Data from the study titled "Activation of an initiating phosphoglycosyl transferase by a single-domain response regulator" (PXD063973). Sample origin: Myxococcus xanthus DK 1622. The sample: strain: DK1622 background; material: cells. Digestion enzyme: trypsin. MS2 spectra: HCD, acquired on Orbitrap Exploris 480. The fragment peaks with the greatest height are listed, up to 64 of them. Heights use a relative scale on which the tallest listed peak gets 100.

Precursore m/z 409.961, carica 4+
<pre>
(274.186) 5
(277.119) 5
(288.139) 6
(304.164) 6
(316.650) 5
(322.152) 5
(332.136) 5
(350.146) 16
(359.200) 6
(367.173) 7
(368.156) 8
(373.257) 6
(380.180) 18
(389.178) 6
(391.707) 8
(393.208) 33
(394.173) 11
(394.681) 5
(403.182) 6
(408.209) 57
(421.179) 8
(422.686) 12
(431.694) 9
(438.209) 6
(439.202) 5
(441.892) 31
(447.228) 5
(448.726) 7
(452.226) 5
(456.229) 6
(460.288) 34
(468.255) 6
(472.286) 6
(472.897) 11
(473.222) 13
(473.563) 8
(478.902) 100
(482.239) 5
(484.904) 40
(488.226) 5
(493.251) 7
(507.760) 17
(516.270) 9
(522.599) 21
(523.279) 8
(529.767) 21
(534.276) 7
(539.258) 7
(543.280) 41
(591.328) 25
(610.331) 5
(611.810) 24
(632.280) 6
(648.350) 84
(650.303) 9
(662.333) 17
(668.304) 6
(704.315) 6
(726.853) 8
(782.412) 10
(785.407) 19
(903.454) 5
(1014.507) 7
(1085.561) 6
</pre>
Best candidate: AIETHATQHGMSVVR (prob. 99%)
Modified residues: none
Calculated monoisotopic mass: 1635.8151 Da
Backbone bonds with an ion: 12 of 14
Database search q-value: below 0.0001
Protein match: Methionine aminopeptidase (map, Q1CWM6)
Location: 232-246
Protein's organism: Myxococcus xanthus
Precursor neutral mass: 1635.815 Da
Order not fixed by the main ion series: T7-Q8, V14-R15
Annotation:
<pre>
(274.186) 5 (y2)
(277.119) 5 (none)
(288.139) 6 (none)
(304.164) 6 (none)
(316.650) 5 (none)
(322.152) 5 (none)
(332.136) 5 (none)
(350.146) 16 (int(ETH-H2O))
(359.200) 6 (none)
(367.173) 7 (int(TQH))
(368.156) 8 (int(ETH))
(373.257) 6 (y3)
(380.180) 18 (none)
(389.178) 6 (none)
(391.707) 8 (none)
(393.208) 33 (y7++)
(394.173) 11 (none)
(394.681) 5 (none)
(403.182) 6 (none)
(408.209) 57 (y11+++)
(421.179) 8 (none)
(422.686) 12 (none)
(431.694) 9 (none)
(438.209) 6 (int(HATQ))
(439.202) 5 (none)
(441.892) 31 (y12+++)
(447.228) 5 (none)
(448.726) 7 (y8-NH3++)
(452.226) 5 (none)
(456.229) 6 (none)
(460.288) 34 (y4)
(468.255) 6 (none)
(472.286) 6 (none)
(472.897) 11 (none)
(473.222) 13 (none)
(473.563) 8 (none)
(478.902) 100 (none)
(482.239) 5 (none)
(484.904) 40 (y13+++)
(488.226) 5 (none)
(493.251) 7 (none)
(507.760) 17 (y9++)
(516.270) 9 (none)
(522.599) 21 (y14+++)
(523.279) 8 (none)
(529.767) 21 (none)
(534.276) 7 (none)
(539.258) 7 (none)
(543.280) 41 (y10++)
(591.328) 25 (y5)
(610.331) 5 (none)
(611.810) 24 (y11++)
(632.280) 6 (none)
(648.350) 84 (y6)
(650.303) 9 (none)
(662.333) 17 (y12++)
(668.304) 6 (none)
(704.315) 6 (none)
(726.853) 8 (y13++)
(782.412) 10 (none)
(785.407) 19 (y7)
(903.454) 5 (none)
(1014.507) 7 (y9)
(1085.561) 6 (y10)
</pre>